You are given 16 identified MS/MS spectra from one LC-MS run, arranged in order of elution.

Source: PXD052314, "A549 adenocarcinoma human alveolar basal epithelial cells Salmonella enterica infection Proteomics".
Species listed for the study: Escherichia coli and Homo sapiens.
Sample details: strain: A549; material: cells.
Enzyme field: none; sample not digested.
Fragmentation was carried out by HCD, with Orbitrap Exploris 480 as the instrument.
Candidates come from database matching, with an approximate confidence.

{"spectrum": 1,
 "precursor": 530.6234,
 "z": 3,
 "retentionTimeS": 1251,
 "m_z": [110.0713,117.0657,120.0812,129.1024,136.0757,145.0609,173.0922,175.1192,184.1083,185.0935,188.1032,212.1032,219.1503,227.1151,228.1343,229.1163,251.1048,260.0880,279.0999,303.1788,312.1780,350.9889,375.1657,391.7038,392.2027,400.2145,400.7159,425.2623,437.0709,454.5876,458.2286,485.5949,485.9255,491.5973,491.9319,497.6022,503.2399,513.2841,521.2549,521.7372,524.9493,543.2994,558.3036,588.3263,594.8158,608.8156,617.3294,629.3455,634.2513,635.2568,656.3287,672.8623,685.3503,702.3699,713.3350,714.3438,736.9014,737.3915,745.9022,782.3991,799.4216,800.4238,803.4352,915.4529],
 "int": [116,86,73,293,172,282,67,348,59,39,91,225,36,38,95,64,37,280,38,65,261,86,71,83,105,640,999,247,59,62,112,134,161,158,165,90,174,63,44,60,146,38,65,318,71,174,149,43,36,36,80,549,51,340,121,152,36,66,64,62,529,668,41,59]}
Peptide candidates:
1. SRVGSAAQTRAMKQV (prob. 0.90)
Fragment matches: 672.86: b13^2 | 608.82: b12^2 | 524.95: p-17^3 | 228.13: y2-18 | 558.30: b6 | 229.12: y2-17 | 629.35: b7 | 227.12: b2-17 | 543.30: b11^2 | 736.90: b14^2
Likely co-fragmented peptide: SGDPNYLHR (2+), giving 145.06: b2 | 175.12: y1 | 260.09: b3 | 312.18: y2 | 425.26: y3 | 588.33: y4 | 634.25: b6 | 702.37: y5

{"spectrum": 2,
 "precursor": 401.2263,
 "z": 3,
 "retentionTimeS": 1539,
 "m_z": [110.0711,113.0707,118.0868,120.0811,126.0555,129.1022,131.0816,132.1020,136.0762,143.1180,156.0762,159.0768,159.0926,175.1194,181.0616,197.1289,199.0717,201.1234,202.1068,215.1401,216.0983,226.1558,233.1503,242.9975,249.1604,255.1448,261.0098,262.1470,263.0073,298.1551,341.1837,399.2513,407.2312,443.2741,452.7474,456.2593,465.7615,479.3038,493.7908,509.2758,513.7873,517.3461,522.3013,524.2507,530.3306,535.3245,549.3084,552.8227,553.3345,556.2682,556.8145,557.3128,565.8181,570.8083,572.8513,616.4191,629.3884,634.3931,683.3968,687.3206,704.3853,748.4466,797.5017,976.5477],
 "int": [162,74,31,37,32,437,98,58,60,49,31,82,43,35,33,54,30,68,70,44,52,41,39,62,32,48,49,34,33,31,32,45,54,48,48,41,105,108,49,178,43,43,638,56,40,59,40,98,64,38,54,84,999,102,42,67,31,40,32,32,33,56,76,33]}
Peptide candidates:
1. ASGAARIRGETL (prob. 0.90)
Fragment matches: 565.82: y11^2 | 522.30: y10^2 | 131.08: a2 | 159.08: b2 | 132.10: y1 | 556.81: y11-18^2 | 216.10: b3 | 493.79: y9^2 | 215.14: y2-18 | 513.79: y10-17^2 | 456.26: int IRGE | 233.15: y2

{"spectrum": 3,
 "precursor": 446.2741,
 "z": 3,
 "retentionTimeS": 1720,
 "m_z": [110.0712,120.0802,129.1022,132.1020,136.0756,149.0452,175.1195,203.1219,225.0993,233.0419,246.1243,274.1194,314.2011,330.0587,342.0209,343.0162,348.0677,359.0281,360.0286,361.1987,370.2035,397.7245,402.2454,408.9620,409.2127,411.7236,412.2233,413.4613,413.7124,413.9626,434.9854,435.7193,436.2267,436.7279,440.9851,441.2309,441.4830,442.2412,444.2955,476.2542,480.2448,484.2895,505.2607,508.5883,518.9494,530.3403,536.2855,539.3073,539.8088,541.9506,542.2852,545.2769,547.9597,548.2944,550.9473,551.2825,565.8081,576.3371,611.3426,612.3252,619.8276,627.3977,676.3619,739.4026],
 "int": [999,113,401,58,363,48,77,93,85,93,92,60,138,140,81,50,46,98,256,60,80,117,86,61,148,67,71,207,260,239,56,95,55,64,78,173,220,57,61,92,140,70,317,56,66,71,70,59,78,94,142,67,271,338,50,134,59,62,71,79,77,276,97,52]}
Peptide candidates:
1. KLQPGSVPKINR (prob. 0.90)
Fragment matches: 627.40: y5 | 314.20: y5^2 | 402.25: y3 | 539.81: y10-17^2 | 175.12: y1 | 530.34: y4 | 611.34: b6 | 484.29: y9^2 | 539.31: y10-18^2

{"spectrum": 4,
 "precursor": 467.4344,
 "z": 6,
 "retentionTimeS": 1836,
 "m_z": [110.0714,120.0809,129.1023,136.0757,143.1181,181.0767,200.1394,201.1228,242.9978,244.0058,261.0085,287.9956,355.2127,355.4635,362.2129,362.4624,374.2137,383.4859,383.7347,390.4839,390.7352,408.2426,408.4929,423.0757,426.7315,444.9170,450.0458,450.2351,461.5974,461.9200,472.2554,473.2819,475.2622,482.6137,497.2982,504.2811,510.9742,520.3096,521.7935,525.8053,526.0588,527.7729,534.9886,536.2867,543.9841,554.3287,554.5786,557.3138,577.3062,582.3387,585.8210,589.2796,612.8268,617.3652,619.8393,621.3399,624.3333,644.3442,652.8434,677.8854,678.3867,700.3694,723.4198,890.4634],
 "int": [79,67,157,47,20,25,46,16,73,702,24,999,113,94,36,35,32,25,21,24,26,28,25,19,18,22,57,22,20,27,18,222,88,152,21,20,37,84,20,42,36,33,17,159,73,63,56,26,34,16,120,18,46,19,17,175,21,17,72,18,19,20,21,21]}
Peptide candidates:
1. HQVARYRPRAPIIAVTRNPQTARQ (prob. 0.90)
Fragment matches: 621.34: y11^2 | 536.29: y9^2 | 482.61: b12^3 | 585.82: y10^2 | 475.26: y4 | 520.31: b13^3 | 110.07: imm. H | 543.98: b14^3 | 136.08: imm. Y | 612.83: y11-17^2 | 577.31: y10-17^2 | 527.77: y9-17^2 | 374.21: y3 | 444.92: b11^3 | 723.42: b12^2 | 700.37: y6 | 678.39: y12^2 iso1 | 677.89: y12^2

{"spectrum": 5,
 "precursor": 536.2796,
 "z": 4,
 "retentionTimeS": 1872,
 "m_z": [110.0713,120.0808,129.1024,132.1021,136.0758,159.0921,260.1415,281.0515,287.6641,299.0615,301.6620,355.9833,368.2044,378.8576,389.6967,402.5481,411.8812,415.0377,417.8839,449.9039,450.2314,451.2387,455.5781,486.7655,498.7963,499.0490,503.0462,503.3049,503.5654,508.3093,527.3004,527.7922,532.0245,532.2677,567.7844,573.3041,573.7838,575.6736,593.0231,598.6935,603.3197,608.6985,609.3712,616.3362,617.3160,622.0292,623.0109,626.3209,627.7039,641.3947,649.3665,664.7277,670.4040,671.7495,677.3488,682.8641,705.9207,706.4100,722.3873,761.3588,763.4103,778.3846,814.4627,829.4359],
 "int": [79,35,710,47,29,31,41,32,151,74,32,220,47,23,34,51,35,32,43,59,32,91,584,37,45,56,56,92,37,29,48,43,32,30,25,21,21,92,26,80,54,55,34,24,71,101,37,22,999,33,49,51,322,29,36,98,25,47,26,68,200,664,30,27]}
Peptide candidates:
1. RYKSQDPRNPHNDRFVL (prob. 0.90)
Fragment matches: 778.38: b6 | 455.58: y11^3 | 763.41: y6 | 682.86: y11^2 | 110.07: imm. H | 761.36: b6-17 | 649.37: y5 | 132.10: y1 | 368.20: int PRN | 120.08: imm. F | 389.70: b6^2 | 532.02: p-17^4 | 136.08: imm. Y

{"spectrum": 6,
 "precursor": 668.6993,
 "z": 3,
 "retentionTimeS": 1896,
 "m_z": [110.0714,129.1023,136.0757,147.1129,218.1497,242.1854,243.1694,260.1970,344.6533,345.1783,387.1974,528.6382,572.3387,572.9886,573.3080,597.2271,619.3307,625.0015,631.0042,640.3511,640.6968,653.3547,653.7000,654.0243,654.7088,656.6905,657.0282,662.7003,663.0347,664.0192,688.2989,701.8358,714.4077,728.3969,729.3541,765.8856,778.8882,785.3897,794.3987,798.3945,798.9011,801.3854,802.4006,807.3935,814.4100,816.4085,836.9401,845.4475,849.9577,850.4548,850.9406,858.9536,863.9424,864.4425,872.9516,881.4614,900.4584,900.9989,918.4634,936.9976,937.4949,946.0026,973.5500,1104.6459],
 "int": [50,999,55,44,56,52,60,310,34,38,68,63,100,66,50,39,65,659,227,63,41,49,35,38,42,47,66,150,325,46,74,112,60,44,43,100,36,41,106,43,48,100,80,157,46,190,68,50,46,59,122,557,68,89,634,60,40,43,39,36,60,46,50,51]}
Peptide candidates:
1. SSDNRQIVSGSRDKTIKL (prob. 0.90)
Fragment matches: 872.95: b16^2 | 663.03: p-18^3 iso1 | 260.20: y2 | 816.41: b15^2 | 662.70: p-18^3 | 701.84: b13^2 | 765.89: b14^2 | 801.39: b7 | 572.34: y15^3 | 864.44: b16-17^2 | 688.30: b6 | 863.94: b16-18^2 | 714.41: y13-17^2 | 937.49: b17^2 iso1 | 243.17: y2-17 | 242.19: y2-18 | 1104.65: y10 | 900.46: b8 | 345.18: int DKT | 937.00: b17^2 | 344.65: b6^2

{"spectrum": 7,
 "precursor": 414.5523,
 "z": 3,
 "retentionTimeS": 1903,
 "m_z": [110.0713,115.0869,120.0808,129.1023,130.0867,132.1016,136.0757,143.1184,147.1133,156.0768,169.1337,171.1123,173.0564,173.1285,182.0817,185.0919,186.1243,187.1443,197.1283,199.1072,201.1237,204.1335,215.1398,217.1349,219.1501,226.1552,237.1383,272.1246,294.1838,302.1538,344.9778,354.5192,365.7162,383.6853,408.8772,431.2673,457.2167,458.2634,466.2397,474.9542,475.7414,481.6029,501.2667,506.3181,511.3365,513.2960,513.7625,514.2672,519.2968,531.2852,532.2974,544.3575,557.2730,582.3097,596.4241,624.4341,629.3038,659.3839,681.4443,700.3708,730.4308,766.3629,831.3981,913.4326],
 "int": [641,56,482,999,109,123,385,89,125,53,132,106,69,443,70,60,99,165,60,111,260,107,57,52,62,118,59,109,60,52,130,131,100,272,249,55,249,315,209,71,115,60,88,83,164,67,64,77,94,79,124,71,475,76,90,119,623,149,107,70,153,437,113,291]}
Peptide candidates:
1. KSLFHYRQY (prob. 0.99)
Fragment matches: 110.07: imm. H | 629.30: y4 | 120.08: imm. F | 557.27: y8^2 | 173.13: int SL-28 | 766.36: y5 | 136.08: imm. Y | 913.43: y6 | 383.69: y5^2 | 201.12: int SL | 408.88: p-17^3 | 457.22: y6^2 | 466.24: y3 | 199.11: b2-17 | 514.27: y7^2 iso1 | 182.08: y1 | 513.76: y7^2

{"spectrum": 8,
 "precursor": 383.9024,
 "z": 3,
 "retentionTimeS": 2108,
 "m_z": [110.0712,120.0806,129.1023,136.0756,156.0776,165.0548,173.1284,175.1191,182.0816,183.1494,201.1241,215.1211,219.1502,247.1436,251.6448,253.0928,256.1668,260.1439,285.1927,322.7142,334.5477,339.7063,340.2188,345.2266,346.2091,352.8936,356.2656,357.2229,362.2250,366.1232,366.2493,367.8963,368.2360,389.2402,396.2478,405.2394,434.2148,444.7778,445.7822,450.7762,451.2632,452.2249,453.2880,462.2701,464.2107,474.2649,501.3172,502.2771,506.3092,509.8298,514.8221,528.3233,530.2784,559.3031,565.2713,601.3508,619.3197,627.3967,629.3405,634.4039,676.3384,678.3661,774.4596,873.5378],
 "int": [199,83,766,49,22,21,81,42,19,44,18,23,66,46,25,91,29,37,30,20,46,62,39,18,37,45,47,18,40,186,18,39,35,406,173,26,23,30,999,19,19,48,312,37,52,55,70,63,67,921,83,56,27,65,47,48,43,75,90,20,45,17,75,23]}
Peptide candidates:
1. MKVFVTRRI (prob. 0.99)
Fragment matches: 445.78: y7^2 | 509.83: y8^2 | 396.25: y6^2 | 120.08: imm. F | 774.46: y6-17 | 627.40: y5-17 | 501.32: y8-17^2 | 528.32: y4-17 | 260.14: b2 | 873.54: y7-17 | 322.71: y5^2 | 357.22: int VTR

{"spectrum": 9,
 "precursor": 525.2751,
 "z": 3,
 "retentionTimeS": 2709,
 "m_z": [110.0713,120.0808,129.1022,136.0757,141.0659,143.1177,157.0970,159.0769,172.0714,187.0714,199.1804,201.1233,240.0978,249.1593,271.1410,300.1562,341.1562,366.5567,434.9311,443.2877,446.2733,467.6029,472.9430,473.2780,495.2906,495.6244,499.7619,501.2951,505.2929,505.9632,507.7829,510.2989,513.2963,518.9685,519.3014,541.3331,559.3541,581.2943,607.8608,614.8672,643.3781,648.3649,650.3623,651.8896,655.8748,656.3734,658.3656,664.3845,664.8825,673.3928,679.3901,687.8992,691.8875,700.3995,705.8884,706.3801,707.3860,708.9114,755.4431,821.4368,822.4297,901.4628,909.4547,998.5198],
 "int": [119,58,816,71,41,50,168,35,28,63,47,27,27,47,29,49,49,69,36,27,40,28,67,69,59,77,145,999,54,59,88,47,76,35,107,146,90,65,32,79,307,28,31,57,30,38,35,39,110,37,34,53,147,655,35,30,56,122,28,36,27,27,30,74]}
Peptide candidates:
1. ADIIYPGHGPVIHNA (prob. 0.90)
Fragment matches: 499.76: y10^2 | 110.07: imm. H | 998.52: y10 | 136.08: imm. Y | 581.29: y11^2 | 187.07: b2 | 707.39: y7 | 341.16: y3 | 300.16: b3 | 159.08: a2 | 650.36: y6 | 901.46: y9

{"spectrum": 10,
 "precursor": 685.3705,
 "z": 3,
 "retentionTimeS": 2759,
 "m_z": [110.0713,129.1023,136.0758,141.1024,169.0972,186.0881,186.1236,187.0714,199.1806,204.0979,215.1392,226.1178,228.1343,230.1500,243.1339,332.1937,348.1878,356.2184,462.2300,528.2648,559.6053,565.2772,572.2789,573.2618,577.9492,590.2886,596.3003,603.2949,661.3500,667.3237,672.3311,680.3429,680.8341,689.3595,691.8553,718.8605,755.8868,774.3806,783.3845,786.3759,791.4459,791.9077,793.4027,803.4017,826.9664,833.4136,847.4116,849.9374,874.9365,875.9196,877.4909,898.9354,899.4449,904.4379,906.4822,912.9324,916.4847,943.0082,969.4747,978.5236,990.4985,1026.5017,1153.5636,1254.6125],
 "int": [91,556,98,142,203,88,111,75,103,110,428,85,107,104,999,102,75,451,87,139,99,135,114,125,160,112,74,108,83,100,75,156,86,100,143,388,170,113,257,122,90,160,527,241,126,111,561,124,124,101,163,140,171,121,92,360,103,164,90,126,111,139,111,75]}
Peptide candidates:
1. IELLPEAQHKAEVYTKQG (prob. 0.90)
Fragment matches: 243.13: b2 | 793.40: y14^2 | 356.22: b3 | 215.14: a2 | 680.34: y12^2 | 849.94: y15^2 | 204.10: y2 | 332.19: y3 | 136.08: imm. Y | 906.48: y16^2 | 110.07: imm. H | 186.09: y2-18 | 187.07: y2-17 | 348.19: y6^2 | 596.30: y5

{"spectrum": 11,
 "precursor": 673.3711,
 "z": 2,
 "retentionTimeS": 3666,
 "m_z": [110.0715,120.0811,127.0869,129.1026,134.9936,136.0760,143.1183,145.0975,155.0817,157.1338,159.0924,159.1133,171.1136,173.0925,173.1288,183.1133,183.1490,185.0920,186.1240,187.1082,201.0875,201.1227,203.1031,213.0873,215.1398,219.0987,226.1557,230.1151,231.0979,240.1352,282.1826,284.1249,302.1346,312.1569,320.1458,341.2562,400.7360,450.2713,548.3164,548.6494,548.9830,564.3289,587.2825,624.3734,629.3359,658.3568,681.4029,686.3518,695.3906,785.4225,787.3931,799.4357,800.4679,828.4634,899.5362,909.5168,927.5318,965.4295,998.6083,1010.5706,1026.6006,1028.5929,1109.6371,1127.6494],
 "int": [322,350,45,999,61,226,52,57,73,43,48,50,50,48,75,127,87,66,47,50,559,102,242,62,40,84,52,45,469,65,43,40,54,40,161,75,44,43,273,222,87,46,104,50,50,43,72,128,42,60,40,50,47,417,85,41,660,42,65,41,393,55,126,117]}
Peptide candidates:
1. KLVGPEGFVVTEA (prob. 0.99)
Fragment matches: 927.53: b9 | 201.09: y2-18 | 828.46: b8 | 1026.60: b10 | 120.08: imm. F | 320.15: y3 | 1109.64: b11-18 | 1127.65: b11 | 899.54: a9 | 219.10: y2 | 341.26: b3 | 998.61: a10 | 302.13: y3-18 | 624.37: b6 | 629.34: int PEGFVV | 800.47: a8 | 564.33: b11^2 | 909.52: b9-18 | 284.12: int GPE

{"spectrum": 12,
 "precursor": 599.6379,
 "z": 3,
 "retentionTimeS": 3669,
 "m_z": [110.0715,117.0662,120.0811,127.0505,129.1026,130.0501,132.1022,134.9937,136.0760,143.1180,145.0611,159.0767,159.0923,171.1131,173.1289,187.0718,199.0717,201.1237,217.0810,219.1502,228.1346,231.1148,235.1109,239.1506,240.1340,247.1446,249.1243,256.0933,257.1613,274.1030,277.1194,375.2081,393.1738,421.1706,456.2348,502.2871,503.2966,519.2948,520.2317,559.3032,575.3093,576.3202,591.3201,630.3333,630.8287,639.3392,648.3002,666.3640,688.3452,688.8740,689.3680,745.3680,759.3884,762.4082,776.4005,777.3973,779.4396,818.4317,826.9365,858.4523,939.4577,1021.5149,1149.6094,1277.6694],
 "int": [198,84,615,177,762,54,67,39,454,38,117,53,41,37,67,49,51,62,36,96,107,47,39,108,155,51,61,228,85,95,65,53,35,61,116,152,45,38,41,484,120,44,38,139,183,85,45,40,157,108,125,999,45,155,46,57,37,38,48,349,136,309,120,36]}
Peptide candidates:
1. GSEFVQKYLGEGPRMV (prob. 0.99)
Fragment matches: 745.37: y7 | 120.08: imm. F | 559.30: y5 | 136.08: imm. Y | 858.45: y8 | 1021.51: y9 | 256.09: b3-18 | 630.83: y11-17^2 | 127.05: b2-18 | 688.35: y6 | 762.41: y13^2 | 502.29: y4 | 630.33: y11-18^2 | 939.46: b8 | 1149.61: y10 | 575.31: y10^2 | 145.06: b2 | 688.87: y12^2 | 228.13: int VQ | 219.15: int FV-28 | 274.10: b3 | 639.34: y11^2 | 257.16: int QK | 117.07: a2 | 277.12: int EF | 249.12: y2 | 421.17: b4 | 159.08: int GE-28 | 199.07: int SE-18 | 247.14: int FV | 187.07: int GE | 826.94: y14^2 | 231.11: y2-18 | 776.40: b7 | 648.30: b6 | 503.30: int FVQK | 519.29: int VQKY | 143.12: int LG-28 | 171.11: int LG | 1277.67: y11 | 217.08: int SE

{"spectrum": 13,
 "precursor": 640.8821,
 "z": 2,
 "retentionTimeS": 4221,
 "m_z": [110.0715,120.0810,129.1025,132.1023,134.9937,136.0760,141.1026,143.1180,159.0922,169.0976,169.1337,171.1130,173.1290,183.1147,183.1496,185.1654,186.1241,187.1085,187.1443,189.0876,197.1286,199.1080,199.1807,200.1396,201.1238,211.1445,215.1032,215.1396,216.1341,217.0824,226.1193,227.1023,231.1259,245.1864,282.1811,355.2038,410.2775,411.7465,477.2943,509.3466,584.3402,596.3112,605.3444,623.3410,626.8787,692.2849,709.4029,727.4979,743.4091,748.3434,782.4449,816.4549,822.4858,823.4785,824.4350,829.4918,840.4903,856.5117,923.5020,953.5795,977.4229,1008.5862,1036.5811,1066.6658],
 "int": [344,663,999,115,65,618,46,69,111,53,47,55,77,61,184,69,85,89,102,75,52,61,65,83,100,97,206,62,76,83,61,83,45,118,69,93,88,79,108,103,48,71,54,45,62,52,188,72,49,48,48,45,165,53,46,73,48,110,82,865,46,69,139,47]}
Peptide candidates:
1. VDIPENRVILI (prob. 0.99)
Fragment matches: 953.58: y8 | 215.10: b2 | 709.40: int PENRVI | 1036.58: b9 | 245.19: y2 | 132.10: y1 | 477.29: y8^2 | 187.11: a2 | 923.50: b8 | 1008.59: a9 | 1066.67: y9 | 824.44: b7

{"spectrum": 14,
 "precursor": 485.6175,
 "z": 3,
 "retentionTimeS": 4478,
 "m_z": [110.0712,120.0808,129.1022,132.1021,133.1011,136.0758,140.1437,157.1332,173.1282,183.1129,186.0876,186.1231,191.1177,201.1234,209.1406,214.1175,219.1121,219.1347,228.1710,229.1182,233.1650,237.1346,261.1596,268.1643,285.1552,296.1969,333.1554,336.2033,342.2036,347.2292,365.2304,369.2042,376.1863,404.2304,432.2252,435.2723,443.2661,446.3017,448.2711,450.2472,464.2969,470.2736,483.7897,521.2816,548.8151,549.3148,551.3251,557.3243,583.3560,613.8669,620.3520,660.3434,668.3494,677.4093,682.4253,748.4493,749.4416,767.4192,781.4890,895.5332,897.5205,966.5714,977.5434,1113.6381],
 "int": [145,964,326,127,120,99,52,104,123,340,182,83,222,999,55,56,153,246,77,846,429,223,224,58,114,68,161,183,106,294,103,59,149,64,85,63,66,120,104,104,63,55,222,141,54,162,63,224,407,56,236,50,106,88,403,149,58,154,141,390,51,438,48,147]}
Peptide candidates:
1. LDLFANVVHVKSL (prob. 0.99)
Fragment matches: 201.12: a2 | 120.08: imm. F | 229.12: b2 | 966.57: y9 | 233.17: int LF-28 | 583.36: y5 | 682.43: y6 | 895.53: y8 | 347.23: y3 | 219.13: y2 | 557.32: y10^2 | 261.16: int LF | 237.13: int VH | 483.79: y9^2 | 191.12: int FA-28 | 336.20: int VVH | 186.09: int AN | 333.16: int FAN | 219.11: int FA | 376.19: int DLF | 1113.64: y10 | 110.07: imm. H | 781.49: y7 | 132.10: y1 | 446.30: y4 | 285.16: int ANV | 342.20: b3 | 450.25: int NVVH | 448.27: y8^2 | 365.23: int HVK | 432.23: int FANV | 186.12: int NV-28 | 228.17: int VK | 464.30: int VHVK | 435.27: int VVHV | 613.87: y11^2 | 214.12: int NV | 209.14: int VH-28 | 548.82: y10-17^2

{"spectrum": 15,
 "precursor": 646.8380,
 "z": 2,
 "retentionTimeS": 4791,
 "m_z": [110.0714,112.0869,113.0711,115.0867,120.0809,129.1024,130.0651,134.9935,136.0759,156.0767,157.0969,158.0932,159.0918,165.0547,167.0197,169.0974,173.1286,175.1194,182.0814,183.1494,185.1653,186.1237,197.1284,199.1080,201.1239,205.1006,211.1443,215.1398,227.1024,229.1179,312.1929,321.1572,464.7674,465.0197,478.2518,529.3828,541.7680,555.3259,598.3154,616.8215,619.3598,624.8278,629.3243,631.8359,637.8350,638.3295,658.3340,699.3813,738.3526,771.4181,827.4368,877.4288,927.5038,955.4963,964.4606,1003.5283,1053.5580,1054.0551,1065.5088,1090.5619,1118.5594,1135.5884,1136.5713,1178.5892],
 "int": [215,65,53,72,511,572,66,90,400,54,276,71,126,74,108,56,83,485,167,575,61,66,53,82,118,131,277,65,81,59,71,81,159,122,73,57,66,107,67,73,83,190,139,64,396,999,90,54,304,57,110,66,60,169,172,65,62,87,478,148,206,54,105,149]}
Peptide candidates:
1. PLTSRGSQQYR (prob. 0.99)
Fragment matches: 638.33: p-17^2 | 183.15: a2 | 175.12: y1 | 1065.51: y9-17 | 136.08: imm. Y | 637.84: p-18^2 | 738.35: y6 | 211.14: b2 | 1118.56: b10 | 964.46: y8-17 | 955.50: b9 | 1178.59: y10-17 | 1090.56: a10 | 827.44: b8 | 555.33: b5 | 321.16: y2-17 | 478.25: b9^2 | 312.19: b3 | 158.09: y1-17 | 598.32: y10^2 | 541.77: y9^2 | 877.43: y7-17 | 112.09: imm. R-17 | 215.14: int LT | 927.50: a9 | 699.38: b7 | 197.13: int LT-18

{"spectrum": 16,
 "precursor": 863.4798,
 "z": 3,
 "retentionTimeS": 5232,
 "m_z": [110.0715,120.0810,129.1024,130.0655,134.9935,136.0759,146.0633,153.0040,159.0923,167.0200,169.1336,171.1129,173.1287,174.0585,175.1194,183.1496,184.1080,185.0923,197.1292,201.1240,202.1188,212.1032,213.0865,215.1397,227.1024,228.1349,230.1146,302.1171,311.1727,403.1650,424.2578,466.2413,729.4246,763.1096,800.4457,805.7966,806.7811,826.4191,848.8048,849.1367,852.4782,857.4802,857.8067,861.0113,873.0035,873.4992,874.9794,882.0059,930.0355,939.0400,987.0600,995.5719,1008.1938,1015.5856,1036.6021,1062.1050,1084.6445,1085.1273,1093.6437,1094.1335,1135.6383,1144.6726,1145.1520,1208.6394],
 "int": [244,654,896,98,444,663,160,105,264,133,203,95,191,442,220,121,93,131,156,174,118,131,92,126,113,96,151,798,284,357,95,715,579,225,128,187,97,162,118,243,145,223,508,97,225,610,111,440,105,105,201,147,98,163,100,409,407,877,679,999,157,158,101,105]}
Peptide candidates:
1. [Acetyl]-MQTPVNIPVPVLRLPRGPDGFSR (prob. 0.90)
Fragment matches: 1085.13: y20-17^2 | 302.12: b2 | 466.24: y4 | 120.08: imm. F | 873.50: y16-17^2 | 729.42: y20^3 | 857.81: p-17^3 | 174.06: b1 | 882.01: y16^2 | 403.17: b3 | 311.17: int PVN | 763.11: y21^3 | 873.00: y16-18^2 | 857.48: p-18^3 | 175.12: y1 | 169.13: int PV-28 | 987.06: y18-17^2 | 805.80: y22^3 | 826.42: b7 | 146.06: a1 | 1135.64: y21-17^2 | 197.13: int PV | 230.11: int QT | 995.57: y18^2 | 185.09: int PD-28 | 212.10: int QT-18 | 202.12: int QT-28 | 930.04: y17-17^2 | 1036.60: y19-17^2 | 228.13: int NI | 424.26: int PVNI | 213.09: int PD